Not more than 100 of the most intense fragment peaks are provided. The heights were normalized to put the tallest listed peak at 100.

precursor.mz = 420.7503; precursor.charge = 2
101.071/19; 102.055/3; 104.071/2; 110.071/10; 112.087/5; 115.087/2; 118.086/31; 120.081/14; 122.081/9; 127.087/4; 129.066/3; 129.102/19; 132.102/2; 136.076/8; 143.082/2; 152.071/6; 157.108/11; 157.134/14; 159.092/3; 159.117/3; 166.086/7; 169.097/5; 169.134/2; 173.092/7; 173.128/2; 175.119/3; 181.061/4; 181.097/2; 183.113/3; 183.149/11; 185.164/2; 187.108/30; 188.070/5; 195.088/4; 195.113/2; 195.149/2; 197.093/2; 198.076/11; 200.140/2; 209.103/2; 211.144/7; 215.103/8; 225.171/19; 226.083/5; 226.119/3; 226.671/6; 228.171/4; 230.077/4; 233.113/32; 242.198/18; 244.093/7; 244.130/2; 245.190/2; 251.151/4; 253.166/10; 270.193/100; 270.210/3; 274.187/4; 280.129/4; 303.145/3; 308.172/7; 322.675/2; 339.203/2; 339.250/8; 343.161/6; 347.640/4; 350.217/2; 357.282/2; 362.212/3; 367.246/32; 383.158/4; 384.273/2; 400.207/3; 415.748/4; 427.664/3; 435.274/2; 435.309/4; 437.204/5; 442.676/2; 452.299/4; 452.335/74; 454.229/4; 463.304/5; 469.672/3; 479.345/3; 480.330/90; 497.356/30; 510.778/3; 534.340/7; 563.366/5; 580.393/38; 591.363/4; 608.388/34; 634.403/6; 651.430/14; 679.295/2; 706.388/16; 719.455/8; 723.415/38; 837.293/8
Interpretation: RLPLQDV [0.99]
Modified residues: none
Calculated mass: 839.4865 Da
Precursor error: -0.5 ppm
Bonds covered: 5 of 6
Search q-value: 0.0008
Order taken from the database: R1-L2
Peaks accounted for: b2 = 270.193; b4 = 480.330; a4 = 452.335; a5 = 580.393; b6 = 723.415; b5 = 608.388; y2 = 233.113; b3 = 367.246; y1 = 118.086; Imm-Q = 101.071; a2 = 242.198; b6-NH3 = 706.388; int LP-CO = 183.149; b2-NH3 = 253.166; a3 = 339.250; y2-H2O = 215.103; int LP = 211.144; int QD = 244.093; y3-H2O = 343.161; Imm-R-NH3 = 112.087; b4-NH3 = 463.304; int PLQD = 454.229; b5-NH3 = 591.363; b6(2+) = 362.212; int PLQ = 339.203; b3-NH3 = 350.217

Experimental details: The sample comes from Caenorhabditis elegans. Sample details: strain: syp-4::ha(ie29); gfp::cosa-1(meIs8); genotype: HA-tagged SYP-4, GFP-tagged COSA-1; material: meiotic nuclei from germline; time: young adult (48 hours after L1); medium: peptone-enriched nematode growth medium with E. coli OP50; treatment: bait: anti-HA antibody (SYP-4::HA); extract: anti-HA immunoprecipitation, in-gel digestion. The peptides result from digestion with chymotrypsin.